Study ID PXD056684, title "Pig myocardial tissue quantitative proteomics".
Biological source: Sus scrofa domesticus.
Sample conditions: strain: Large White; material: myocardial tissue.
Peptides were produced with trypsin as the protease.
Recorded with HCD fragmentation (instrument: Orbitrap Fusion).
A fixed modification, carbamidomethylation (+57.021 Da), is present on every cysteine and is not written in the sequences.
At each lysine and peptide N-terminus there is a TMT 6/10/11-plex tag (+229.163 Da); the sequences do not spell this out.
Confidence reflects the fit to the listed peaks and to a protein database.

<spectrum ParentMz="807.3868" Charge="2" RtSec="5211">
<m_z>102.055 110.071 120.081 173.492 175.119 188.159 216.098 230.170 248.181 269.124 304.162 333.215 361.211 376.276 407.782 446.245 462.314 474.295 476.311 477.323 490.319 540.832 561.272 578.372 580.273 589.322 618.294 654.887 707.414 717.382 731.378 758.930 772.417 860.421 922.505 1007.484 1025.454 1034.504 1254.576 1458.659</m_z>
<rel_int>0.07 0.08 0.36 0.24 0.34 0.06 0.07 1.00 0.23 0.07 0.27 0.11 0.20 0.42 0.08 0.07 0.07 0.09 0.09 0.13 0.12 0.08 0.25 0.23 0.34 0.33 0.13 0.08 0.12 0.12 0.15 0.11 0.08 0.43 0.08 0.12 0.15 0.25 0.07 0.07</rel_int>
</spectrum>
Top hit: MLDQTTDFEER
Conf.: very strong
Chemical formula: C65[13C]4H109N16[15N]O25S | Calculated mass: 1612.7606 Da | Error: -0.9 ppm | Backbone bonds with an ion: 7 of 10 | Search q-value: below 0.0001
Annotation:
m/z 230.170: whole tag
m/z 120.081: imm. F
m/z 175.119: y1
m/z 580.273: y4
m/z 589.322: b3
m/z 304.162: y2
m/z 1034.504: b7
m/z 361.211: b1
m/z 1025.454: y8
m/z 717.382: b4
m/z 333.215: a1
m/z 474.295: b2
m/z 102.055: imm. E